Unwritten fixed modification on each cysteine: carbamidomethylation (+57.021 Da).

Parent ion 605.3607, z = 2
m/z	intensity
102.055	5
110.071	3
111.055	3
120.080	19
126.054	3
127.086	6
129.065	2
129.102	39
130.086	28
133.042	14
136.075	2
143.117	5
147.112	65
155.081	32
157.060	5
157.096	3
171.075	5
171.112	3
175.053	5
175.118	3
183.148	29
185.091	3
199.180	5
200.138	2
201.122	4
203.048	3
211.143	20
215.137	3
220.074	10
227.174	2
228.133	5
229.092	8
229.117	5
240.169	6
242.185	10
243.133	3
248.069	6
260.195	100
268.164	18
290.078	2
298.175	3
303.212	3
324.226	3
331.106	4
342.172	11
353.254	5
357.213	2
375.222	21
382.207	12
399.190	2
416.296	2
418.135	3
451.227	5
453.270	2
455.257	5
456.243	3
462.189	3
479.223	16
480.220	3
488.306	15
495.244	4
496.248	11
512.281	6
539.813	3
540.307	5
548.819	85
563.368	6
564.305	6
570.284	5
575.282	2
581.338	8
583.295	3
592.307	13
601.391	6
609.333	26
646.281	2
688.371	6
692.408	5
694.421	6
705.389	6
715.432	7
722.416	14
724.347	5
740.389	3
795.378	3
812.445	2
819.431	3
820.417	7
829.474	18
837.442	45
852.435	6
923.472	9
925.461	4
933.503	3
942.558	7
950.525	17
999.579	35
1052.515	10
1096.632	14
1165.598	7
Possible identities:
- IPGLNNIIDIK, probability 0.99
Elemental formula: C55H96N14O16; Theoretical neutral mass: 1208.7129 Da; Precursor mass error: -5.0 ppm; Intensity explained: 70%; Bond coverage: 10 of 10; Protein match: BPI fold-containing family A member 1 (BPIFA1, Q9NP55); Position in protein: 99-109; Observed mass: 1208.707 Da; Residues the ladder does not order: none
Assignments: int. PG-CO = 127.086; y1-H2O = 129.102; y1-NH3 = 130.086; int. GL-CO = 143.117; y1 = 147.112; int. PG = 155.081; int. GL = 171.112; a2 = 183.148; int. II-CO = 199.180; int. LN-CO = 200.138; int. ID-CO = 201.122; b2 = 211.143; int. II = 227.174; int. LN = 228.133; int. NN = 229.092; int. ID = 229.117; a3 = 240.169; y2-H2O = 242.185; y2 = 260.195; b3 = 268.164; y3-H2O = 357.213; y3 = 375.222; int. PGLN = 382.207; int. LNNI = 455.257; int. NIID = 456.243; y4 = 488.306; int. PGLNN = 496.248; y10-H2O 2+ = 539.813; y10-NH3 2+ = 540.307; y10 2+ = 548.819; a6 = 581.338; b6-NH3 = 592.307; y5 = 601.391; b6 = 609.333; a7 = 694.421; b7-NH3 = 705.389; y6 = 715.432; b7 = 722.416; y7-NH3 = 812.445; y7 = 829.474; b9-NH3 = 933.503; y8 = 942.558; b9 = 950.525; y9 = 999.579; y10 = 1096.632

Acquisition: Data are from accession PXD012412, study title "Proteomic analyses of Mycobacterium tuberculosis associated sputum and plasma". Species in the dataset: Mycobacterium tuberculosis and Homo sapiens. Experimental condition: extract: FASP tryptic digest. Cleavage enzyme: trypsin. Spectra from Q Exactive, fragmentation method HCD.